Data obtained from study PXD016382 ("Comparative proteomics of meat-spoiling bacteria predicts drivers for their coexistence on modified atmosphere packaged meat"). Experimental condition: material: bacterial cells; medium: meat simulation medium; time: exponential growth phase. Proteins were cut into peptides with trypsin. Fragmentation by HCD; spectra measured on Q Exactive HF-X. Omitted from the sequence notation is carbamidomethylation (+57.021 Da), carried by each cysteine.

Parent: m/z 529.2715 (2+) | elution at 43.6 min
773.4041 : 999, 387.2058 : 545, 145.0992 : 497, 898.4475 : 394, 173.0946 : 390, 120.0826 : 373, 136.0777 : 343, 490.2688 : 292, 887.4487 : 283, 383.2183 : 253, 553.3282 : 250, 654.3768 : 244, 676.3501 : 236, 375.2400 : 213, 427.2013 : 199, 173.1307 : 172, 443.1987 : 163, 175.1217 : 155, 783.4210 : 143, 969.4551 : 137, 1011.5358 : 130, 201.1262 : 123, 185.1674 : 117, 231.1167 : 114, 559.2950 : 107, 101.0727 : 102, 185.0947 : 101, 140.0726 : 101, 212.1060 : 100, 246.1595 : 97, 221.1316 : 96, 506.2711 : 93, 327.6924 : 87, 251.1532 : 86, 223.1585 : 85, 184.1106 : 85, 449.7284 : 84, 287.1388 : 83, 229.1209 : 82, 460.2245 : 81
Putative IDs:
1. YDEGYLGLK [uncertain, 60%]
Neutral mass: 1056.528 Da
Fragment assignments: 136.0777 imm Y